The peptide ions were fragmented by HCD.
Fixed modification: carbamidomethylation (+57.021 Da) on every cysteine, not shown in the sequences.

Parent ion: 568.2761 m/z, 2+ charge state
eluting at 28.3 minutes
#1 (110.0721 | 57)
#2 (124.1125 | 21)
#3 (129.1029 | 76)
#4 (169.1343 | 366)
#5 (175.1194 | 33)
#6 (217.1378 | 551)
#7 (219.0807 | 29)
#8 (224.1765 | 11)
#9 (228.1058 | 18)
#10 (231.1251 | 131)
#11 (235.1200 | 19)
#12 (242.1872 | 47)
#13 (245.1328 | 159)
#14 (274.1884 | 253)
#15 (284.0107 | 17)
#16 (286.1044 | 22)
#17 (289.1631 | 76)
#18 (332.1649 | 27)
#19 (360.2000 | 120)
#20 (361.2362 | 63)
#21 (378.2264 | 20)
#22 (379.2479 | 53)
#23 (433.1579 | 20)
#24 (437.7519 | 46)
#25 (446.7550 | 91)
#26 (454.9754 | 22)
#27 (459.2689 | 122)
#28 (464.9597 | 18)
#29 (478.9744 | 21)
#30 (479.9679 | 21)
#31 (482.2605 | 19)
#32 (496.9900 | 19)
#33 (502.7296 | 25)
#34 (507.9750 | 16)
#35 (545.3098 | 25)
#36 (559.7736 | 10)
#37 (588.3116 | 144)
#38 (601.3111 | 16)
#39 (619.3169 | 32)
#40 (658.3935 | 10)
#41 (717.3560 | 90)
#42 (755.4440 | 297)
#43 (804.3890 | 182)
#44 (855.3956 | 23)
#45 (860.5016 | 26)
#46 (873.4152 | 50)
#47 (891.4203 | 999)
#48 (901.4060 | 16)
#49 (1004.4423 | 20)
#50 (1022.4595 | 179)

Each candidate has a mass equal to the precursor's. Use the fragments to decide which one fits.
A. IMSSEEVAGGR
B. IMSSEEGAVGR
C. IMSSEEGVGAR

Chosen: A (IMSSEEVAGGR). Matched b and y ions stand at 11 for A, 9 for B and 9 for C.

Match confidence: almost certain
Peak assignments: {"175.1194": "y1+", "289.1631": "y3+", "360.2000": "y4+", "459.2689": "y5+", "588.3116": "y6+", "717.3560": "y7+", "804.3890": "y8+", "891.4203": "y9+", "1022.4595": "y10+", "245.1328": "b2+", "332.1649": "b3+", "873.4152": "y9-H2O+", "1004.4423": "y10-H2O+", "502.7296": "y10-H2O++", "217.1378": "a2+", "219.0807": "int. MS", "433.1579": "int. SSEE"}